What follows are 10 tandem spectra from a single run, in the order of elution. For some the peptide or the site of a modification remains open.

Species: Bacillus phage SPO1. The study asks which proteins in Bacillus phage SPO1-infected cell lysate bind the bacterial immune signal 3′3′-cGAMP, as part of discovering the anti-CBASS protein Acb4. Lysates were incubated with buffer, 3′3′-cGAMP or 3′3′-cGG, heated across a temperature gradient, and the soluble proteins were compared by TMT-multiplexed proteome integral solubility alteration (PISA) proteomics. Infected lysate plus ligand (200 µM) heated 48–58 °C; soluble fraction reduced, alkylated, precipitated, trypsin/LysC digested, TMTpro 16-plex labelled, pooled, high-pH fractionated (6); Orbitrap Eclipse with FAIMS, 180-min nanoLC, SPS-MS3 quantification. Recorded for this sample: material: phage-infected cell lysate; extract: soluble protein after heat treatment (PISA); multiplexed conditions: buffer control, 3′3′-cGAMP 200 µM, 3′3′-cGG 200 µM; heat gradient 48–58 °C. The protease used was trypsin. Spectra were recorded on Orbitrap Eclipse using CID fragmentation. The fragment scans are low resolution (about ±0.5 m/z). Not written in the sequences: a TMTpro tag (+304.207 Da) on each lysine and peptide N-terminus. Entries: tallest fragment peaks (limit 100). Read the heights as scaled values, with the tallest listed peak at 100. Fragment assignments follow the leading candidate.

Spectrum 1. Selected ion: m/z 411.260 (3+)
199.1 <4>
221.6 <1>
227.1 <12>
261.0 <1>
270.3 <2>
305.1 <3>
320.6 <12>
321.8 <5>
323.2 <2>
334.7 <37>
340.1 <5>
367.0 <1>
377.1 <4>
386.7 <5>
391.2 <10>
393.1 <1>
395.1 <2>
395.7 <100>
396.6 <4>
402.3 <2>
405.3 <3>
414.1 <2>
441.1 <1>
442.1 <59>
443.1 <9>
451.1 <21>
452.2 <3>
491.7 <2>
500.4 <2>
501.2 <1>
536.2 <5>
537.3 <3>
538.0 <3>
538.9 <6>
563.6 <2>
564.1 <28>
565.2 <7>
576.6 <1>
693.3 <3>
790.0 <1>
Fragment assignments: nothing assigned
Best hit: unknown

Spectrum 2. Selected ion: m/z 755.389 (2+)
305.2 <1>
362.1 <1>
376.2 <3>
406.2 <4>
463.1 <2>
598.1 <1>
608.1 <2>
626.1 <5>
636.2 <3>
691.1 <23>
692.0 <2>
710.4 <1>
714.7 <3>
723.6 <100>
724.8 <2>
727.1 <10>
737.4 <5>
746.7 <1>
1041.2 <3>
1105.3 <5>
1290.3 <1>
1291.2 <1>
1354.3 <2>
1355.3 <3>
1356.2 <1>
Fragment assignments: nothing assigned
Best hit: no reliable match

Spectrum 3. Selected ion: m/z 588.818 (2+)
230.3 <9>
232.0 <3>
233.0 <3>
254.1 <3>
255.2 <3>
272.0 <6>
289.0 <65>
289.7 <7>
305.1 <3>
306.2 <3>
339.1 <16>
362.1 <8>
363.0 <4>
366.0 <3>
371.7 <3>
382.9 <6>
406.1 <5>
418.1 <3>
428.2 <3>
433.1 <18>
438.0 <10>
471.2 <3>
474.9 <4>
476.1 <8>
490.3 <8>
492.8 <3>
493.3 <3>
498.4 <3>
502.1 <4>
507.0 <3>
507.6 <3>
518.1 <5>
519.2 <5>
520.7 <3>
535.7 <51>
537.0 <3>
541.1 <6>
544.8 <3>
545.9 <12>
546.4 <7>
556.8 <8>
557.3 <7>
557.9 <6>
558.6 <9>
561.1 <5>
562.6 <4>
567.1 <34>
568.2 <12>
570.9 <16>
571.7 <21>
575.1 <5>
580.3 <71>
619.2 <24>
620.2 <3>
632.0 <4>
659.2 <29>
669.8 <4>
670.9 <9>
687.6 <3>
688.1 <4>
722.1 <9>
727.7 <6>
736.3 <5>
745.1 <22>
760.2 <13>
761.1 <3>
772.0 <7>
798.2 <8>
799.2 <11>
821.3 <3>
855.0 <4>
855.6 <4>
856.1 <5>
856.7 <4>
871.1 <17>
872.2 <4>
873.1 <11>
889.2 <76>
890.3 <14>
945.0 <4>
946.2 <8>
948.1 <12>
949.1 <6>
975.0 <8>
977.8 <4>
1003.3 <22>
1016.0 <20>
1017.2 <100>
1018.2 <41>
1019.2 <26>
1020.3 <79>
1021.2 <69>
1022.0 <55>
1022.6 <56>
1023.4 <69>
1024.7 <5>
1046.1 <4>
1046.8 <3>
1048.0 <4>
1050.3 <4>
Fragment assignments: nothing assigned
Best hit: not identified

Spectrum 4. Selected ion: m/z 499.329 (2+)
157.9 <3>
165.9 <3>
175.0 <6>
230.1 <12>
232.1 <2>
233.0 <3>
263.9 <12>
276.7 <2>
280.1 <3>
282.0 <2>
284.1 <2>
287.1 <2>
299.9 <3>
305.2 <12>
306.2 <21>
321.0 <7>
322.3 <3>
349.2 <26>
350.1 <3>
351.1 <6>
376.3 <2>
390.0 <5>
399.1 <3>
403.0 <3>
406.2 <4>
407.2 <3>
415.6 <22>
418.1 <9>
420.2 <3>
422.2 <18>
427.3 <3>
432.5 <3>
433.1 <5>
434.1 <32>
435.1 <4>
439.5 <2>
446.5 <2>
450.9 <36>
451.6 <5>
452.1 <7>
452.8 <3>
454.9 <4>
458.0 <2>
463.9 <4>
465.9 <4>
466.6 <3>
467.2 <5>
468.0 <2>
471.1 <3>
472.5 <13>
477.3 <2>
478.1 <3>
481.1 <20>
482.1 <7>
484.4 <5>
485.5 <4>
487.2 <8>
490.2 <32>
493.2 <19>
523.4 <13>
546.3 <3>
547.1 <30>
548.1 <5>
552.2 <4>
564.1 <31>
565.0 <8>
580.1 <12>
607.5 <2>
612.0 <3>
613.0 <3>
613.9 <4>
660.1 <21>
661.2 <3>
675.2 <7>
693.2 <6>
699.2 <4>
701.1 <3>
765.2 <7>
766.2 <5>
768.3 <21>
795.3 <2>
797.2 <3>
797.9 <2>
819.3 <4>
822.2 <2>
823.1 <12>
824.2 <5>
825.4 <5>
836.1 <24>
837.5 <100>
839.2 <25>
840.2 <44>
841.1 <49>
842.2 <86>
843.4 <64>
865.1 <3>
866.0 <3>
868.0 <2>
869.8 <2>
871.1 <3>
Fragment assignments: nothing assigned
Best hit: none found

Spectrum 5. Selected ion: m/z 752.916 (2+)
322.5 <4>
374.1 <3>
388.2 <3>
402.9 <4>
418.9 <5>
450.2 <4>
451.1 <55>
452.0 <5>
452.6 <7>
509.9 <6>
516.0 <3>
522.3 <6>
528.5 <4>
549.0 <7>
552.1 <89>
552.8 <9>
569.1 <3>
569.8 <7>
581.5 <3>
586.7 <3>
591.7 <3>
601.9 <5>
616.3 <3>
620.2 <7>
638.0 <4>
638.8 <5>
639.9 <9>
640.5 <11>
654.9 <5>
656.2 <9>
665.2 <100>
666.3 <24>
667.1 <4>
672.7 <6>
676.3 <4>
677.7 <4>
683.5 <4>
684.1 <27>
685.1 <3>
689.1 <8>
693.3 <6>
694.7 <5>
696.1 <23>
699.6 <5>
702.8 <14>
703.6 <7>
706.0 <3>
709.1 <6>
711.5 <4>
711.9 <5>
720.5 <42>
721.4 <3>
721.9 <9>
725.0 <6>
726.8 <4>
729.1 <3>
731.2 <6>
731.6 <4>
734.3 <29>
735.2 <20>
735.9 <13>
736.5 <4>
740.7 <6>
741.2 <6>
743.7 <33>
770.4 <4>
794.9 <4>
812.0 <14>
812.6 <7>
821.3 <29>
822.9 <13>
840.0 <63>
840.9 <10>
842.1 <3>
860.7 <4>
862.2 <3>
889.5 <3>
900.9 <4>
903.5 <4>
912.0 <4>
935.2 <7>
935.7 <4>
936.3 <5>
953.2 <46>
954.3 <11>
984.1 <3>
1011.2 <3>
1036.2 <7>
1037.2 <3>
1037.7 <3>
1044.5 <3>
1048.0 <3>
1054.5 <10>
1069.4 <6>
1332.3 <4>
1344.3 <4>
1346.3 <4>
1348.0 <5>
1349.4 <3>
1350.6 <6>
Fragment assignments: nothing assigned
Best hit: unassigned

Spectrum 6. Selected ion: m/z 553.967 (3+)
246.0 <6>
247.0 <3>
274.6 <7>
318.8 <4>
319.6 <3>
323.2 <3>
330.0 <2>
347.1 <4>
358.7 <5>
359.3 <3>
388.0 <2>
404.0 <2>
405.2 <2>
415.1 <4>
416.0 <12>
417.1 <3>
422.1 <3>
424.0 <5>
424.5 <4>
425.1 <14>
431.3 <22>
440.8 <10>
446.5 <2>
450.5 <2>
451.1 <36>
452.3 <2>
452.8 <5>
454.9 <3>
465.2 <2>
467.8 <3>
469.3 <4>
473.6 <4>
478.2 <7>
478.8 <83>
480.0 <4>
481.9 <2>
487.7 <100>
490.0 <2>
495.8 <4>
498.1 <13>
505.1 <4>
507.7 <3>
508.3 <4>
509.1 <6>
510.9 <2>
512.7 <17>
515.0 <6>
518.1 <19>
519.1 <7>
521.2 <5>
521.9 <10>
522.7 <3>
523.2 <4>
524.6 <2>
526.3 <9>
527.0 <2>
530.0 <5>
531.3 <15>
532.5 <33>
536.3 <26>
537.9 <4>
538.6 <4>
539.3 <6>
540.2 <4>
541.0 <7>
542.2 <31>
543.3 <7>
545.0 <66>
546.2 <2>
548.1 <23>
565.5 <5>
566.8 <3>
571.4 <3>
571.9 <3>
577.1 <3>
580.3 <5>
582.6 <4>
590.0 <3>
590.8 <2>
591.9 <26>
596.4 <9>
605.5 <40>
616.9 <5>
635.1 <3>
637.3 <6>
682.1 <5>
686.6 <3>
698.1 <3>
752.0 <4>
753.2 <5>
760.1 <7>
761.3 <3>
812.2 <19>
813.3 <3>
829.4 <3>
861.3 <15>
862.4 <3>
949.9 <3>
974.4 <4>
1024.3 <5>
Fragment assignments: nothing assigned
Best hit: unassigned

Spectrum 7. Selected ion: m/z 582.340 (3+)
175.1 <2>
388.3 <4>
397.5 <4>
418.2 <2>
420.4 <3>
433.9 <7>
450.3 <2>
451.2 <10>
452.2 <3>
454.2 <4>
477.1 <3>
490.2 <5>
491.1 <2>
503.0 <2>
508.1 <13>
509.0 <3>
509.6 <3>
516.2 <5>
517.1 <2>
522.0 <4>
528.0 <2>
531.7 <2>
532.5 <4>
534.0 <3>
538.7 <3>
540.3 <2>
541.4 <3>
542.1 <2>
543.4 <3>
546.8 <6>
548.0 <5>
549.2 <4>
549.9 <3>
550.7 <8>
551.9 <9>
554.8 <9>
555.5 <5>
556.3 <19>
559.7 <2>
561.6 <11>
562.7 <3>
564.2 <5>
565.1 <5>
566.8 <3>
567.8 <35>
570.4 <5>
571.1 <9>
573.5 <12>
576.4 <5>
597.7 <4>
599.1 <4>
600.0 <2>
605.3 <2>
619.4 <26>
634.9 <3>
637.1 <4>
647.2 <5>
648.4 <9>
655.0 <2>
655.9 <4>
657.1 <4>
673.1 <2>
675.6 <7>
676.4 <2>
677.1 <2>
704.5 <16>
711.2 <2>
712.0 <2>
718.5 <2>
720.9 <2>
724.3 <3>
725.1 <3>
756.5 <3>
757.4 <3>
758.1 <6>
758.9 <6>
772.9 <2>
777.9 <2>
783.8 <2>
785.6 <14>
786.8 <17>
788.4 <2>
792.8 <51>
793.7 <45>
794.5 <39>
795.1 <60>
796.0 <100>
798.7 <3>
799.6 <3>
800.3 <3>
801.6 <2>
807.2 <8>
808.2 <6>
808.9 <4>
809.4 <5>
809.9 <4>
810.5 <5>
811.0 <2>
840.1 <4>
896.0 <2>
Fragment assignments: y4 508.1, b4(2+) 554.8, b5(2+) +E 619.4, b7(2+) +LG 704.5, y4 13C 509.0
Best hit: EKLEELGYR
Probability: 0.50
Other contenders: none of these (0.50)

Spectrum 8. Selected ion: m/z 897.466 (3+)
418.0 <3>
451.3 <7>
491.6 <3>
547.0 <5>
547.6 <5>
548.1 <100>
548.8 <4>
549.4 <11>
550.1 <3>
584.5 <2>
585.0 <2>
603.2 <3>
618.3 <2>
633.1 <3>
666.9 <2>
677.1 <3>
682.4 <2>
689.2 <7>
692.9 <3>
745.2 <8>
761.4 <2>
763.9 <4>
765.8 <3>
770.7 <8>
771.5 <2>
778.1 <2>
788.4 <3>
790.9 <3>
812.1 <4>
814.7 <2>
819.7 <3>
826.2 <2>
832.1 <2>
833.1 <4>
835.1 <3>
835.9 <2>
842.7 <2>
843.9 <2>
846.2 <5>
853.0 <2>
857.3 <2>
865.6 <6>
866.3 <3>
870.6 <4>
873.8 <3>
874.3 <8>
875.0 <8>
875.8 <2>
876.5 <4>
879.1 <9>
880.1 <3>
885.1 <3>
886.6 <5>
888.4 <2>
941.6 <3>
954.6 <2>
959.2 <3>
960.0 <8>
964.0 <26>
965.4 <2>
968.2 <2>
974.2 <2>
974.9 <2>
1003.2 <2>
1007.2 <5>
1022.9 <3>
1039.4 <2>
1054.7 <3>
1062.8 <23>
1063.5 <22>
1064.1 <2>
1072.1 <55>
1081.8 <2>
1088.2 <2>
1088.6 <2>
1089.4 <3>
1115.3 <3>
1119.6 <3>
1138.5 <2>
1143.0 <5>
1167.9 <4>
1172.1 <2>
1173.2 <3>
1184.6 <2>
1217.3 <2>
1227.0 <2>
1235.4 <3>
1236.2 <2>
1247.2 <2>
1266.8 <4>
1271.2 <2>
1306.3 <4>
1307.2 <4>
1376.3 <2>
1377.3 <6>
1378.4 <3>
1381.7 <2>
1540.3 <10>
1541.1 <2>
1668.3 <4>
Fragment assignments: y2 +PK 548.1, y3 +E 677.1, y12(2+) 866.3, y15(2+) +VTL 1022.9, b1 +L 418.0, b4 +NNV 745.2, b5 +T 846.2, b8 +LEM[+15.9949] 1235.4, b14(2+) 964.0, b16(2+) +SE 1072.1, b16-18(2+) 1062.8, b8 13C 1236.2
Best hit: LNNVTLEM[+15.9949]AAYQEESEPK
Probability: 0.95

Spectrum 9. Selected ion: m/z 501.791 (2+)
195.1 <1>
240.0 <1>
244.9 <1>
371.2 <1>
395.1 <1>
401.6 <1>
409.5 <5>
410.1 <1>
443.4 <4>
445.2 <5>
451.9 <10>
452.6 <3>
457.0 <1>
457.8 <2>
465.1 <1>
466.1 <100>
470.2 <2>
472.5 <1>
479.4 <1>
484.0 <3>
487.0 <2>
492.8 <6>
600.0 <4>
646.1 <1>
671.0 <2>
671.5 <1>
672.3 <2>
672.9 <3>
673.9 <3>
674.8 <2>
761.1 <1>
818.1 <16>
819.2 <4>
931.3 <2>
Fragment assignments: nothing assigned
Best hit: unidentified

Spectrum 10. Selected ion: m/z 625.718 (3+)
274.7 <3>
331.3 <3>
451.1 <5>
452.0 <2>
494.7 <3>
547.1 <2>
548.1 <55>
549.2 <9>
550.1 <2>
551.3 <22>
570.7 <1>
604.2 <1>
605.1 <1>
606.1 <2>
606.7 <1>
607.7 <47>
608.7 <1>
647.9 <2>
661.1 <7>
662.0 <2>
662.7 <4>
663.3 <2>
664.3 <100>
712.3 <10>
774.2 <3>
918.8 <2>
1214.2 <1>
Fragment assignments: y1 +K 451.1, y2 +P 548.1, y2(2+) 274.7, y3 +I 661.1, y3(2+) 331.3, y4 +I 774.2, b6(2+) 494.7, b7(2+) +I 551.3, b8(2+) +I 607.7, b9(2+) +I 664.3, y1 13C 452.0, y2 13C 549.2, y3 13C 662.0
Best hit: TELPQDIIIPK
Probability: 0.85
Other contenders: none of these (0.15)